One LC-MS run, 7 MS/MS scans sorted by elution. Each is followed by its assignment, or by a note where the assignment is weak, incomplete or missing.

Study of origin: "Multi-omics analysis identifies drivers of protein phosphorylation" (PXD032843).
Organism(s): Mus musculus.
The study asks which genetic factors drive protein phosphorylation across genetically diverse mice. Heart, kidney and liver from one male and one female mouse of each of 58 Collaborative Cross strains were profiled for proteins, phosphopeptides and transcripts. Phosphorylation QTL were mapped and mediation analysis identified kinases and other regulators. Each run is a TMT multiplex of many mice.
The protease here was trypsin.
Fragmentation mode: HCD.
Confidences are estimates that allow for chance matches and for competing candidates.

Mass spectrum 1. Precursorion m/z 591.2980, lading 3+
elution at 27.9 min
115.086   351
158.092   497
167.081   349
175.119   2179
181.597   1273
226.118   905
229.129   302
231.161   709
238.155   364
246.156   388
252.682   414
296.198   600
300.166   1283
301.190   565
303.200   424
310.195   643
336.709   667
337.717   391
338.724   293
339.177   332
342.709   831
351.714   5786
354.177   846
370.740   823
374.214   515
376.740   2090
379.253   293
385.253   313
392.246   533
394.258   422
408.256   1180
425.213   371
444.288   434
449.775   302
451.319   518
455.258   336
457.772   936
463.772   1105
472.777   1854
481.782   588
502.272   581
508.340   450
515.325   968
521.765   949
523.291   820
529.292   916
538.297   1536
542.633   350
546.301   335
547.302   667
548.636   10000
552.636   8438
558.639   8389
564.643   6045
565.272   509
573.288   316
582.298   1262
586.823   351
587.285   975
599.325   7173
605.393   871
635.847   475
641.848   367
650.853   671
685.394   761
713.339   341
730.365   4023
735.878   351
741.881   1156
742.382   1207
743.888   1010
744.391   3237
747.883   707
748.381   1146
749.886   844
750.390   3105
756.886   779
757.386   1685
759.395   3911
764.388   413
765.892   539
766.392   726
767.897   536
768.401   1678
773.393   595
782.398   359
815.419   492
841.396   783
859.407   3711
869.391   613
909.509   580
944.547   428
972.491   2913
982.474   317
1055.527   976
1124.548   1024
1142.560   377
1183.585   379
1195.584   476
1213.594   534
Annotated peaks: y1 at 175.119 | y2 at 246.156 | y3 at 374.214 | y4 at 502.272 | y5 at 599.325 | y5²⁺ at 300.166 | y6 at 730.365 | y7 at 859.407 | y8 at 972.491 | b1²⁺ at 231.161 | b3²⁺ at 310.195 | b6²⁺ at 521.765 | b7²⁺ at 587.285 | y1-NH3 at 158.092 | y2-NH3 at 229.129 | y5-NH3 at 582.298 | y6-NH3 at 713.339 | y7-H2O at 841.396 | y9-H3PO4 at 1055.527 | y10-H3PO4 at 1142.560 | y11-H3PO4 at 1213.594 | b2-NH3 at 515.325 | b3-H2O²⁺ at 301.190 | b4-H3PO4²⁺ at 351.714 | b5-H3PO4²⁺ at 408.256 | b6-H3PO4 at 944.547 | b6-H3PO4²⁺ at 472.777 | b7-H3PO4²⁺ at 538.297 | b8-H3PO4²⁺ at 586.823 | b9-H3PO4²⁺ at 650.853 | p-H3PO4³⁺ at 558.639 | internal PQ at 226.118 | internal PQQ at 354.177 | internal PQQA at 425.213
Candidate sequences:
1) (tmtpro)-RAST(ph)IEMPQQAR [80%]
2) (tmtpro)-RAS(ph)TIEMPQQAR [15%]
Source protein: Phospholamban (Pln, P61014); Taxon: Mus musculus

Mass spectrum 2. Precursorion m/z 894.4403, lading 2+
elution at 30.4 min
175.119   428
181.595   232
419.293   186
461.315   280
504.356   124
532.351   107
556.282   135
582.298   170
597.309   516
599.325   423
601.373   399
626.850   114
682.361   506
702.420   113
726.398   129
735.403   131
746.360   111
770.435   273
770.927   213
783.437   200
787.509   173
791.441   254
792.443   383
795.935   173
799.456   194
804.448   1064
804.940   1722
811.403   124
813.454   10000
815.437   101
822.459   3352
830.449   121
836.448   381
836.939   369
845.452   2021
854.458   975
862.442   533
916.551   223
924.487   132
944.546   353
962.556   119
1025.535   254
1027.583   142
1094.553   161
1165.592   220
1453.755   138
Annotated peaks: y1 at 175.119 | y5 at 599.325 | y6 at 746.360 | b1 at 461.315 | b2 at 532.351 | y5-NH3 at 582.298 | y6-CH4SO at 682.361 | y7-CH4SO at 811.403 | y8-CH4SO at 924.487 | y9-CH4SO at 1025.535 | b3-H3PO4 at 601.373 | b4-H3PO4 at 702.420 | b6-H3PO4 at 944.546 | a2 at 504.356 | p-H3PO4²⁺ at 845.452 | p-CH4SO²⁺ at 862.442
Candidate sequences:
1) (tmtpro)-RAS(ph)TIEM(ox)PQQAR [85%]
2) (tmtpro)-RAST(ph)IEM(ox)PQQAR [15%]
Source protein: Phospholamban (Pln, P61014); Taxon: Mus musculus; Order not shown by the fragments: S3-E6, P8-A11

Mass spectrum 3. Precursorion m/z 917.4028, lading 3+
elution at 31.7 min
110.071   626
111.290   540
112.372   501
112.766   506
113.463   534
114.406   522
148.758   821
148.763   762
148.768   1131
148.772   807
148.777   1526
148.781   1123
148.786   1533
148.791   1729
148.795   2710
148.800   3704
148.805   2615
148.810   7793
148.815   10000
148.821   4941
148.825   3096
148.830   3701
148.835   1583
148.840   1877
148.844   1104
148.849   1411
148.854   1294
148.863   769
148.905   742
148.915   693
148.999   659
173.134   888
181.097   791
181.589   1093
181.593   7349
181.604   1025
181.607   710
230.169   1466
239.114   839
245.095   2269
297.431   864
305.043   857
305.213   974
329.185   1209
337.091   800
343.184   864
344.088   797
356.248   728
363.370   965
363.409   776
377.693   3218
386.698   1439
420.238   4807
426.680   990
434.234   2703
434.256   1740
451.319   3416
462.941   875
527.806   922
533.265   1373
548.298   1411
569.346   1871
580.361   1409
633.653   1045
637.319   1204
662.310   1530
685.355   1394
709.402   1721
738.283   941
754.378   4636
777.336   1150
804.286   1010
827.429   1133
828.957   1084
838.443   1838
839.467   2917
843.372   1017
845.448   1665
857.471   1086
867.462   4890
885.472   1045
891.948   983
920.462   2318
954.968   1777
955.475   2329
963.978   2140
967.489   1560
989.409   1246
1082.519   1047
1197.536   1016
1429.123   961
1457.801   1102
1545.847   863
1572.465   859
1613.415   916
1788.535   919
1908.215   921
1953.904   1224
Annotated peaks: y1 at 451.319 | y2 at 580.361 | y3 at 709.402 | y4 at 838.443 | y5 at 967.489 | y6 at 1082.519 | y7 at 1197.536 | b1 at 434.256 | b3 at 548.298 | b4 at 685.355 | b4²⁺ at 343.184 | b5²⁺ at 426.680 | b11²⁺ at 777.336 | b5-H3PO4 at 754.378 | b5-H3PO4²⁺ at 377.693 | b6-H3PO4 at 867.462 | b6-H3PO4²⁺ at 434.234 | b13-H3PO4²⁺ at 843.372 | imm(H) at 110.071 | intact tag at 305.213
Candidate sequences:
1) (tmtpro)-EGGHS(ph)LPM(ox)SQEDDEEEEK(tmtpro) [95%]
Source protein: Histidine-rich calcium-binding protein (Hrc, Q9WVE4); Taxon: Mus musculus; Order not shown by the fragments: L6-E11

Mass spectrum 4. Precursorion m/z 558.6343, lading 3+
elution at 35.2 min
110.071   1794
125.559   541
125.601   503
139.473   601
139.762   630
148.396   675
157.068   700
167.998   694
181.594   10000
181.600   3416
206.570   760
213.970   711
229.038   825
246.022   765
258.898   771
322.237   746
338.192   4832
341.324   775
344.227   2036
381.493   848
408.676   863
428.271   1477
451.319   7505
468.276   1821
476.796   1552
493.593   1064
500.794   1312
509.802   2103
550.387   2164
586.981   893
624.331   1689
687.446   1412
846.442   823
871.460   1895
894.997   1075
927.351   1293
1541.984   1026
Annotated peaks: y1 at 451.319 | y2 at 550.387 | y3 at 687.446 | y3²⁺ at 344.227 | y5²⁺ at 428.271 | y6²⁺ at 476.796 | b1 at 468.276 | b3-H3PO4 at 624.331 | imm(H) at 110.071
Candidate sequences:
1) (tmtpro)-YSS(ph)PPAHVK(tmtpro) [85%]
2) (tmtpro)-YS(ph)SPPAHVK(tmtpro) [15%]
Source protein: Titin (Ttn, A2ASS6); Taxon: Mus musculus; Order not shown by the fragments: S2-S3, P5-A6

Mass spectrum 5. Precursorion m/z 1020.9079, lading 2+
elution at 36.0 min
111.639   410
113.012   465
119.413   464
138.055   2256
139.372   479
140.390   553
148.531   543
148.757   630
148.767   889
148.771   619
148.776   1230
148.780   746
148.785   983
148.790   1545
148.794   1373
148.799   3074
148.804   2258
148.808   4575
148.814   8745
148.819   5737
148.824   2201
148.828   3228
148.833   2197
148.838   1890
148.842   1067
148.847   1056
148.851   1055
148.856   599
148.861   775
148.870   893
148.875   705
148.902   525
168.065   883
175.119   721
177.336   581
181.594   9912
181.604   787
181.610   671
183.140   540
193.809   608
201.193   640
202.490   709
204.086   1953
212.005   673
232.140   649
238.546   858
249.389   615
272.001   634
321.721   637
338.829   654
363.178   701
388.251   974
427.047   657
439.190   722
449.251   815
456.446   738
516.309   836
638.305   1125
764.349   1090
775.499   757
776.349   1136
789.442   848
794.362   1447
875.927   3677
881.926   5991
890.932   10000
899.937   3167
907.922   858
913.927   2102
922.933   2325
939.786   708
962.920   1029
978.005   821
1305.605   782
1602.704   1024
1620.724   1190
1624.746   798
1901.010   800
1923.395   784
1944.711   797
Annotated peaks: y1 at 175.119 | y2 at 232.140 | y3 at 363.178 | y5 at 638.305 | y7-H3PO4 at 794.362 | b2-CH4SO at 516.309
Candidate sequences:
1) (tmtpro)-M(ox)QS(ph)SVSESS(ph)FQMGR [20%]
2) (tmtpro)-M(ox)QS(ph)SVSES(ph)SFQMGR [20%]
3) (tmtpro)-M(ox)QSS(ph)VSESS(ph)FQMGR [15%]
4) (tmtpro)-M(ox)QSS(ph)VSES(ph)SFQMGR [15%]

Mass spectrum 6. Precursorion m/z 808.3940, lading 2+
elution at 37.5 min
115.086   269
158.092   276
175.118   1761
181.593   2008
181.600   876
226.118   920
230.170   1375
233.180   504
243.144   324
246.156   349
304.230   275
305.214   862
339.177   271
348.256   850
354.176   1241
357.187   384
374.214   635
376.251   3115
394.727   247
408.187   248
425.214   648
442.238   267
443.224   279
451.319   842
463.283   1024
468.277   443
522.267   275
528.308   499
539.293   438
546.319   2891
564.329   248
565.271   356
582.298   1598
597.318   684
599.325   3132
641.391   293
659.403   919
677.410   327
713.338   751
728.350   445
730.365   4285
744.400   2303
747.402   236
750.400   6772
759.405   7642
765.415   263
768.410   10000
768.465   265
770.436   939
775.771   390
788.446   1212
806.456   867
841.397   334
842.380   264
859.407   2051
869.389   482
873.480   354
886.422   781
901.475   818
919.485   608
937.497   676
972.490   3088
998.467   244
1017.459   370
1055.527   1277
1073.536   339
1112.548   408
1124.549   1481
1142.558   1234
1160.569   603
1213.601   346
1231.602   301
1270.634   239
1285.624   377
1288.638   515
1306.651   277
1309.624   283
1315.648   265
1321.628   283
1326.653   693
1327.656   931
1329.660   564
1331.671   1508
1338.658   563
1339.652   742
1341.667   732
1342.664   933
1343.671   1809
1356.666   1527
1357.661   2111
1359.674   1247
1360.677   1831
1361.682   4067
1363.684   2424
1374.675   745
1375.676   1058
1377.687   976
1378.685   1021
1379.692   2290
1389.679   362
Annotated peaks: y1 at 175.118 | y2 at 246.156 | y3 at 374.214 | y5 at 599.325 | y6 at 730.365 | y7 at 859.407 | y8 at 972.490 | b1 at 376.251 | b2 at 463.283 | b5 at 886.422 | b6 at 1017.459 | y1-NH3 at 158.092 | y3-NH3 at 357.187 | y5-NH3 at 582.298 | y6-NH3 at 713.338 | y7-H2O at 841.397 | y7-NH3 at 842.380 | y9-H3PO4 at 1055.527 | y10-H3PO4 at 1142.558 | b3-H3PO4 at 546.319 | b4-H3PO4 at 659.403 | b5-H3PO4 at 788.446 | b6-H3PO4 at 919.485 | a1 at 348.256 | p-H3PO4²⁺ at 759.405 | internal PQQ at 354.176 | internal PQQA at 425.214 | intact tag at 305.214
Candidate sequences:
1) (tmtpro)-AST(ph)IEMPQQAR [98%]
Source protein: Phospholamban (Pln, P61014); Taxon: Mus musculus; Order not shown by the fragments: P7-Q8

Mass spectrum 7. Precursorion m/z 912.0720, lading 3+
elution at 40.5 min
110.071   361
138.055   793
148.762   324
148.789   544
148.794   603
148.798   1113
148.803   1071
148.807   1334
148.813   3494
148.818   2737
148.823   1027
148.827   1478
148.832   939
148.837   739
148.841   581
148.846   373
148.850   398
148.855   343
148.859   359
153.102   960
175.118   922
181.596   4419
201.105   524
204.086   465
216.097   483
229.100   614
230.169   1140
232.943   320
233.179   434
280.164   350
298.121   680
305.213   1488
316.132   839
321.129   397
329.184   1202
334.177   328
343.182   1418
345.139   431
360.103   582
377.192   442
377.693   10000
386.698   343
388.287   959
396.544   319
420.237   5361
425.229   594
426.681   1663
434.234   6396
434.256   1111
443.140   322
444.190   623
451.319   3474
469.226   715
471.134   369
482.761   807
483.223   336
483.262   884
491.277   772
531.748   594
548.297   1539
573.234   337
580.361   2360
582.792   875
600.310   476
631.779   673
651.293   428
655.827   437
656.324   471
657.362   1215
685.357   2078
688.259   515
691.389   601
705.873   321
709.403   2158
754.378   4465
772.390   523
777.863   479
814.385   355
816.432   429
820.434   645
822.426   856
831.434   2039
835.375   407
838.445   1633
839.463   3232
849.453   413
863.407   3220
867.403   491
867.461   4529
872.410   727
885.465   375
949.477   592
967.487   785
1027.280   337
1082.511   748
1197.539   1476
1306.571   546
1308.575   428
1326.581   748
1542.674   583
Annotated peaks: y1 at 451.319 | y2 at 580.361 | y3 at 709.403 | y4 at 838.445 | y5 at 967.487 | y6 at 1082.511 | y7 at 1197.539 | y8 at 1326.581 | b1 at 434.256 | b2 at 491.277 | b3 at 548.297 | b4 at 685.357 | b4²⁺ at 343.182 | b5²⁺ at 426.681 | b6²⁺ at 483.223 | b7²⁺ at 531.748 | y3-H2O at 691.389 | y4-H2O at 820.434 | y5-H2O at 949.477 | y8-H2O at 1308.575 | b4-H2O²⁺ at 334.177 | b5-H3PO4 at 754.378 | b5-H3PO4²⁺ at 377.693 | b6-H3PO4 at 867.461 | b6-H3PO4²⁺ at 434.234 | b7-H3PO4²⁺ at 482.761 | b9-H2O²⁺ at 631.779 | b10-H3PO4²⁺ at 655.827 | b12-H3PO4²⁺ at 777.863 | b13-H3PO4²⁺ at 835.375 | a4 at 657.362 | internal PM-CO at 201.105 | internal SQ at 216.097 | internal PM at 229.100 | internal PMS-H2O at 298.121 | internal PMS at 316.132 | internal SQE at 345.139 | internal EDD at 360.103 | internal PMSQ at 444.190 | internal PMSQE at 573.234 | internal PMSQED at 688.259 | imm(H) at 110.071 | intact tag at 305.213 | b7-H3PO4²⁺ isotope at 483.262 | b10-H3PO4²⁺ isotope at 656.324
Candidate sequences:
1) (tmtpro)-EGGHS(ph)LPMSQEDDEEEEK(tmtpro) [99%]
Source protein: Histidine-rich calcium-binding protein (Hrc, Q9WVE4); Taxon: Mus musculus; Order not shown by the fragments: M8-Q10